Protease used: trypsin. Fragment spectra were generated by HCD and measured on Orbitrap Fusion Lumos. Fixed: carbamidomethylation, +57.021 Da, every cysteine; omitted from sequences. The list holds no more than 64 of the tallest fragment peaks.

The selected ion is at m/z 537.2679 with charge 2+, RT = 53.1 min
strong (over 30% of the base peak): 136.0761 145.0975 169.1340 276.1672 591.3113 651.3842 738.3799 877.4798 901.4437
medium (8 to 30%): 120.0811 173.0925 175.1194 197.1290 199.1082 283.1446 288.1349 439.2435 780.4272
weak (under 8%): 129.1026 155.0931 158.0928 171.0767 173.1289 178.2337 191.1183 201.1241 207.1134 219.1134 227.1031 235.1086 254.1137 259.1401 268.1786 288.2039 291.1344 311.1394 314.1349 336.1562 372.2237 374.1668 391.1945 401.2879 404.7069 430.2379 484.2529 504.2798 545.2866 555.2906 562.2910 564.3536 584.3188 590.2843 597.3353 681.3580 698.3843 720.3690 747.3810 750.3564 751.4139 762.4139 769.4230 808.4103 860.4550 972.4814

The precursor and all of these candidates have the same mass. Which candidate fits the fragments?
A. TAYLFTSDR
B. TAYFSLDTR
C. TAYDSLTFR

Candidate B. The counts of b and y ions that match are 6 for A, 10 for B and 6 for C.

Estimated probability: 0.99
Assignments: 276.1672 (y(2)); 136.0761 (immonium Y); 738.3799 (y(6)); 591.3113 (y(5)); 901.4437 (y(7)); 145.0975 (a(2)); 173.0925 (b(2)); 283.1446 (int YF-CO); 175.1194 (y(1)); 120.0811 (immonium F); 336.1562 (b(3)); 504.2798 (y(4)); 311.1394 (int YF); 972.4814 (y(8)); 391.1945 (y(3)); 207.1134 (int AY-CO); 720.3690 (y(6)-H2O); 235.1086 (int AY); 259.1401 (y(2)-NH3); 158.0928 (y(1)-NH3); 374.1668 (y(3)-NH3); 201.1241 (int SL); 173.1289 (int SL-CO)